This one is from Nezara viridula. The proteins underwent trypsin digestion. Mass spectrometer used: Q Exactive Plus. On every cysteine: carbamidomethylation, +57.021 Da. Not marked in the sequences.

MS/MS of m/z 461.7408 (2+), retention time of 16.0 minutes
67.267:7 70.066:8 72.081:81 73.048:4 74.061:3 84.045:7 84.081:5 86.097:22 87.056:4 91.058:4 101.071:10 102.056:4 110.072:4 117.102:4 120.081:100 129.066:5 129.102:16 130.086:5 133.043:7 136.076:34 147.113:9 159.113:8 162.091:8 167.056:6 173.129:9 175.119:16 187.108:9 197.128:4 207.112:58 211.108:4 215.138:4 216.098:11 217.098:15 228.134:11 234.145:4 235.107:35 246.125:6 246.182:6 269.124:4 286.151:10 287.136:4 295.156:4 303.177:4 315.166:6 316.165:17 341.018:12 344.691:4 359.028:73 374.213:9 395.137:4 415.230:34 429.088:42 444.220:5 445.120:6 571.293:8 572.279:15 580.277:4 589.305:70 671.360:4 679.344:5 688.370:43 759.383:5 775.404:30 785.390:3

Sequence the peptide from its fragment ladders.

The precursor m/z of 461.7408 at charge 2+ translates to a neutral mass of 921.467 Da.

y series, read from the C-terminus, beginning at water plus a proton (19.018):
y1 175.119: +156.101 = R
y2 303.177: +128.058 = Q
y3 374.213: +71.036 = A
y5 589.305: +215.092 = a gap that fits N + T, or Q + S (order open)
y6 688.370: +99.065 = V
y7 775.404: +87.034 = S
Last y -> MH+ (whole peptide): 147.07 = F

The steps fix FSV<gap 215.092>AQR, where a mass stands for residues that they leave open.

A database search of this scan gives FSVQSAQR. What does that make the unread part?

215.092 = QS (calculated 215.091)
The peptide's calculated mass is 921.467 Da.

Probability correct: 99%
Fragment annotation: y1 +R at 175.119, y2 +Q at 303.177, y3 +A at 374.213, y5 +QS at 589.305, y5(2+) at 295.156, y6 +V at 688.370, y6(2+) at 344.691, y7 +S at 775.404, b2 +FS at 235.107, y2-NH3 at 286.151, y5-H2O at 571.293, y5-NH3 at 572.279, b2-H2O at 217.098, b3-H2O at 316.165, b4-H2O at 444.220, a2 at 207.112, SV-CO internal at 159.113, SV internal at 187.108, QS internal at 216.098, VQ internal at 228.134, QSA-H2O internal at 269.124, QSA internal at 287.136, SVQ internal at 315.166, imm(V) at 72.081, imm(Q-NH3) at 84.045, imm(Q) at 101.071, imm(F) at 120.081